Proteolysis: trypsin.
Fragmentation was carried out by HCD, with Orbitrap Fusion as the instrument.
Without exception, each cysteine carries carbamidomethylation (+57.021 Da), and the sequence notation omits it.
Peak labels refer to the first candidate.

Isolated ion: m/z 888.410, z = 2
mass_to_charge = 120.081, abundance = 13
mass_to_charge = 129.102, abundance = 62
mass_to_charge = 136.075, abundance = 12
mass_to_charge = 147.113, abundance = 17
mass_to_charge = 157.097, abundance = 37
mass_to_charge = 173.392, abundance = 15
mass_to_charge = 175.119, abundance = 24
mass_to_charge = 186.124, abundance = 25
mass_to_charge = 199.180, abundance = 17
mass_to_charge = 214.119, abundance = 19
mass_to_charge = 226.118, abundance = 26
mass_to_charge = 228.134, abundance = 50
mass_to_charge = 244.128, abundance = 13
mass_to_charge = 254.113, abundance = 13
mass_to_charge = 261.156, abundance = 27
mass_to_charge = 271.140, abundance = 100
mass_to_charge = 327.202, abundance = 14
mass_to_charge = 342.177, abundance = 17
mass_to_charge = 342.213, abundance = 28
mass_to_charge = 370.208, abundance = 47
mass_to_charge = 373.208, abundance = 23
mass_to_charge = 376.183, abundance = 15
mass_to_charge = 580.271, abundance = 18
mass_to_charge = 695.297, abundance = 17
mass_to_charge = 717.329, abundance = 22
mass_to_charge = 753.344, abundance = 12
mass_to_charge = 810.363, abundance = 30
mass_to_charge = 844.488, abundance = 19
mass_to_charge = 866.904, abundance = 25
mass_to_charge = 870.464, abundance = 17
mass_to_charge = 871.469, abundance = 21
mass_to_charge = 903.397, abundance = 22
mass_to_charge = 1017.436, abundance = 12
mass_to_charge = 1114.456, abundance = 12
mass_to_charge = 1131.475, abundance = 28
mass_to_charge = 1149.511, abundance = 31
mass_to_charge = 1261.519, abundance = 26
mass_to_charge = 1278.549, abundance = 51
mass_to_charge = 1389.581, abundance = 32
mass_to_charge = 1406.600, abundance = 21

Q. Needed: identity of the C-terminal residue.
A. Residue: lysine (K).

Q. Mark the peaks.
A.
y1+ +K 147.113
y2+ +N 261.156
y3+ +D 376.183
y5+ +GF 580.271
y6+ +H 717.329
y8+ +GE 903.397
y9+ +N 1017.436
y10+ +N 1131.475
y11+ +F 1278.549
y12+ +Q 1406.600
y13++ +V 753.344
y14++ +N 810.363
b1+ +[Carbamyl]-I 157.097
b2+ +N 271.140
b3+ +V 370.208
y2-NH3+ 244.128
y10-NH3+ 1114.456
y11-NH3+ 1261.519
y12-NH3+ 1389.581
y12-NH3++ 695.297
b2-NH3+ 254.113
a1+ 129.102
a3+ 342.213
internal NV-CO 186.124
internal NV 214.119
internal VQ 228.134
internal NVQ 342.177
imm. F 120.081

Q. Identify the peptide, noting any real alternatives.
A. [Carbamyl]-INVQFNNGEHGFDNK
Assignment confidence: strong

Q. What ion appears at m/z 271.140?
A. Ion b2+ is the peak at m/z 271.140: the first 2 residues (IN), charge 1+.

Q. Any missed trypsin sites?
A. The peptide contains none.

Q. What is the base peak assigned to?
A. That's b2+ at m/z 271.140, in other words the first 2 residues (IN), charge 1+.

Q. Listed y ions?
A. y1, y2, y3, y5, y6, y8, y9, y10, y11, y12, y13 and y14.